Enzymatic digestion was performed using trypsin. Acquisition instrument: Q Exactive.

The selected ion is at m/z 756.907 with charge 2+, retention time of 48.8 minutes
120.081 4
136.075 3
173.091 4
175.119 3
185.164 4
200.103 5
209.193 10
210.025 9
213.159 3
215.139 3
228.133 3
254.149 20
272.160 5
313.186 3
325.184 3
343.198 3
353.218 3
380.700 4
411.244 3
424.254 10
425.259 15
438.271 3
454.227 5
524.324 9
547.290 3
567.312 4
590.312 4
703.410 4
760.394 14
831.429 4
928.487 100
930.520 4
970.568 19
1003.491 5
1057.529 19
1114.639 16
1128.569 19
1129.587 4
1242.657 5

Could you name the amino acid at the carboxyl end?
R = arginine.

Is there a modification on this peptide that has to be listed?
No reportable modification.

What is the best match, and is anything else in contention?
* GTILAEPAPPEYVR | high

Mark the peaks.
y1 = 175.12, y6 = 760.39, y7 = 831.43, y8 = 928.49, y9 = 1057.53, y10 = 1128.57, b3 = 272.16, b3-H2O = 254.15, b5-H2O = 438.27, b6-H2O = 567.31, internal-TI = 215.14, imm. Y = 136.08

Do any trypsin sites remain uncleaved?
No missed cleavages.

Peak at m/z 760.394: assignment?
The m/z 760.394 peak is y6, meaning the last 6 residues (PPEYVR), charge 1+.